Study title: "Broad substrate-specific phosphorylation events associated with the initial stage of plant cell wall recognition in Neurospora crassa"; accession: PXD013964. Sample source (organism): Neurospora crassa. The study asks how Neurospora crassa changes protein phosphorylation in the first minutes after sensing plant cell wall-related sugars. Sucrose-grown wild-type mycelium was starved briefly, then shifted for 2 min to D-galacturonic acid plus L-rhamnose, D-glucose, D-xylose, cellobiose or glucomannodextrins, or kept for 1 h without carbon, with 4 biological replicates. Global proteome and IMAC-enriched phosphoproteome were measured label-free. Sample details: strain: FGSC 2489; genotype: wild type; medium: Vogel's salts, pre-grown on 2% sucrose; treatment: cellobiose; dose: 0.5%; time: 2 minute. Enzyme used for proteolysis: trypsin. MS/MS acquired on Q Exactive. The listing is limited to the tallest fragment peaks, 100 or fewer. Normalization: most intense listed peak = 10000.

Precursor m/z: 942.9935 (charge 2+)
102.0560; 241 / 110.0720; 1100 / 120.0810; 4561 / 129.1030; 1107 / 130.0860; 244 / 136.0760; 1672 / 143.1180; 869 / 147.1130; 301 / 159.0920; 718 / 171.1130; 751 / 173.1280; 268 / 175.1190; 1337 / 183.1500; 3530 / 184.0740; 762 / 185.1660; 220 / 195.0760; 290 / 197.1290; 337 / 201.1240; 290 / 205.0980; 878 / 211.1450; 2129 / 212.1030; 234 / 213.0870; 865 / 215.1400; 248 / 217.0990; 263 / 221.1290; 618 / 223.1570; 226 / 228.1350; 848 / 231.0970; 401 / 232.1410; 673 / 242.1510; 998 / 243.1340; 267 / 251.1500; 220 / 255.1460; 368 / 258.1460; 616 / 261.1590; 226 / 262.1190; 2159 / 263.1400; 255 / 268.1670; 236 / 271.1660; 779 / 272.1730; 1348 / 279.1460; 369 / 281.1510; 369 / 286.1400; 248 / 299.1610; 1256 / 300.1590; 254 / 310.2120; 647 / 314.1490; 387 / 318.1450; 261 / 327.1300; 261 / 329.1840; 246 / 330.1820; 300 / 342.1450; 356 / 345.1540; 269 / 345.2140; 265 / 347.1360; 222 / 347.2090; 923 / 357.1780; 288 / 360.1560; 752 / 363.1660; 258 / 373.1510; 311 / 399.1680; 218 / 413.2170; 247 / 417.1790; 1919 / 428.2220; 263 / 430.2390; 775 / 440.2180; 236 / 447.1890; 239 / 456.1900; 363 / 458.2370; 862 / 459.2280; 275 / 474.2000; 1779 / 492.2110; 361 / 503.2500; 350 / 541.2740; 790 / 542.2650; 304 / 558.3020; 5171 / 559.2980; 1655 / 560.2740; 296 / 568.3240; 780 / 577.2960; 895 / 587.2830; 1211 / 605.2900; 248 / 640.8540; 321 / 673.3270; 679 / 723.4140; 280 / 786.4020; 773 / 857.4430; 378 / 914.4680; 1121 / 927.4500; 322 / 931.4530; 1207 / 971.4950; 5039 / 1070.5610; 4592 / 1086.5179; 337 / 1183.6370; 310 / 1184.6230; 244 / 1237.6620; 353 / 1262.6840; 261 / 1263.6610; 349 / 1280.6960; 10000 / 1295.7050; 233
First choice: ETFGGLPIVGGALDQGTPR
Est. probability: 99%
Modifications: none
Molecular formula: C83H133N23O27
Monoisotopic mass: 1883.9741 Da
Share of listed intensity explained: 69%
Protein: Uncharacterized protein (NCU07112, Q7S663)
Protein positions: 408-426
Species: Neurospora crassa
Observed mass: 1883.972 Da
Order not shown by the fragments: E1-T2, F3-G5, G16-T17
Ion assignments: a1 = 102.0560; imm. F = 120.0810; internal GL-CO = 143.1180; internal GL = 171.1130; y1 = 175.1190; internal LP-CO = 183.1500; internal FG = 205.0980; internal LP = 211.1450; b2-H2O = 213.0870; internal GGL = 228.1350; b2 = 231.0970; internal GAL = 242.1510; y2-NH3 = 255.1460; internal FGG = 262.1190; internal GLP = 268.1670; y2 = 272.1730; internal PIV = 310.2120; internal LDQ = 357.1780; b3-H2O = 360.1560; internal TFGG = 363.1660; y4-NH3 = 413.2170; b4-H2O = 417.1790; y4 = 430.2390; b5-H2O = 474.2000; b5 = 492.2110; y5-NH3 = 541.2740; y5 = 558.3020; a6 = 577.2960; b6-H2O = 587.2830; b6 = 605.2900; y13^2 = 640.8540; y6 = 673.3270; y7 = 786.4020; y8 = 857.4430; y9 = 914.4680; y10 = 971.4950; y11 = 1070.5610; y12 = 1183.6370; y13-H2O = 1262.6840; y13-NH3 = 1263.6610; y13 = 1280.6960